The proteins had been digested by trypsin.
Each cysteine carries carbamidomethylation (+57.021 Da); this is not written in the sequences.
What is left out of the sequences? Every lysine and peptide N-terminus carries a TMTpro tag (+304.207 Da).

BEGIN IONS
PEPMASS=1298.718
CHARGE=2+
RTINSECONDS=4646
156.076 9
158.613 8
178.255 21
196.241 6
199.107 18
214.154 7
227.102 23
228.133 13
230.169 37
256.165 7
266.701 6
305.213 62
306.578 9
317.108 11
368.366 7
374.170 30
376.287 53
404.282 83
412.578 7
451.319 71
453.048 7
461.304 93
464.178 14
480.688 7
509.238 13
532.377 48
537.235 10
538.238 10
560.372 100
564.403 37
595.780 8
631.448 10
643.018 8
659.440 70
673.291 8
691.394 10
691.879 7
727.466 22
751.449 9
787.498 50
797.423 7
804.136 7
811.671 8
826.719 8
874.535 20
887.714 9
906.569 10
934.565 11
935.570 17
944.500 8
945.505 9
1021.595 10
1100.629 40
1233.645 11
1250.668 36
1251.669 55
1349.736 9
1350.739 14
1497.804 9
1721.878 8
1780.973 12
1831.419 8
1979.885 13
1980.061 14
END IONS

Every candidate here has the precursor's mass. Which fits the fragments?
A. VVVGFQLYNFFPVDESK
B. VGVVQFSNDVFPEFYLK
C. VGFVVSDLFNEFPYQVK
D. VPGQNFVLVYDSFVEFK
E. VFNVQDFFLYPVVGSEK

B. Matching the b and y ions to the spectrum gives 4 for A, 14 for B, 4 for C, 2 for D and 2 for E.

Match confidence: firm, 99%
Peak assignments: y1 at 451.32; y2 at 564.40; y3 at 727.47; y4 at 874.54; y6 at 1100.63; b1 at 404.28; b2 at 461.30; b3 at 560.37; b4 at 659.44; b5 at 787.50; b6 at 934.57; b7 at 1021.60; b9 at 1250.67; b10 at 1349.74; b9-17 at 1233.65; a1 at 376.29; a3 at 532.38; a4 at 631.45; a6 at 906.57; int. PE-28 at 199.11; int. PE at 227.10; int. VQ at 228.13; int. GVV at 256.17; int. SND at 317.11; int. FPE at 374.17; int. FSND at 464.18; int. PEFY at 537.24; tag ion at 305.21; b9 iso1 at 1251.67; b10 iso1 at 1350.74